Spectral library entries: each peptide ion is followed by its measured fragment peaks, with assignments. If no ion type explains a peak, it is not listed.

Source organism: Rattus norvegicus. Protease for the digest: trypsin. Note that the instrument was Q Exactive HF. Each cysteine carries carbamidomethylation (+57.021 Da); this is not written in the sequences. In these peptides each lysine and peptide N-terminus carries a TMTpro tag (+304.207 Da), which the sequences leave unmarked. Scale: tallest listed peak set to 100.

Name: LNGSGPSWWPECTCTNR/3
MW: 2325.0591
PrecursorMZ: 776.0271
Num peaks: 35
157.097 2 PS-CO internal
159.092 58 W immonium
167.082 2 PS-H2O internal
175.119 6 y1
185.092 1 PS internal
199.108 4 PE-CO internal
227.103 4 PE internal
305.215 3 intact tag
387.134 2 PEC internal
390.210 1 y3
390.304 2 a1
418.299 7 b1
532.342 4 b2
550.241 3 y4
589.363 3 b3
648.402 2 a4
651.289 5 y5
676.395 12 b4
715.407 5 b5-H2O
716.390 2 b5-NH3
733.417 24 b5
811.319 16 y6
889.508 5 a7
899.491 19 b7-H2O
917.502 19 b7
922.351 2 y7-H2O
940.362 12 y7
1019.404 3 y8-H2O
1020.389 5 y8-NH3
1037.415 100 y8
1075.587 11 a8
1085.571 10 b8-H2O
1103.582 8 b8
1223.494 14 y9
1409.574 2 y10
Conf.: secure

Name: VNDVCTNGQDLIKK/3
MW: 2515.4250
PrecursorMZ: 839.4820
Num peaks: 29
305.214 8 intact tag
376.288 4 a1
404.283 12 b1
451.320 16 y1
518.326 4 b2
633.353 23 b3
732.421 13 b4
883.622 17 y2
892.452 9 b5
993.500 5 b6
996.707 8 y3
1107.542 5 b7
1109.791 17 y4
1164.563 3 b8
1224.817 9 y5
1292.624 3 b9
1352.879 3 y6
1407.651 11 b10
1409.898 9 y7
1520.730 4 b11
1523.945 4 y8
1624.990 3 y9
1633.818 6 b12
1785.021 7 y10
1884.089 7 y11
2066.119 9 b13
2096.126 3 y13-NH3
2113.155 8 y13
2516.433 100 prec
Conf.: secure

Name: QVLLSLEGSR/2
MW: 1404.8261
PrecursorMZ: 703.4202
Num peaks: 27
112.087 13 R-NH3 immonium
158.092 27 y1-NH3
175.119 77 y1
245.124 9 y2-NH3
302.146 22 y3-NH3
305.214 37 intact tag
319.172 100 y3
405.278 16 a1
431.188 10 y4-NH3
433.273 78 b1
448.215 11 y4
504.346 12 a2
532.342 62 b2
561.299 10 y5
645.426 74 b3
648.331 31 y6
694.415 29 prec-H2O 2+
758.510 53 b4
761.413 35 y7
827.531 39 b5-H2O
845.542 45 b5
857.478 9 y8-NH3
874.499 59 y8
940.615 15 b6-H2O
958.626 10 b6
973.568 85 y9
1087.669 29 b7
Conf.: secure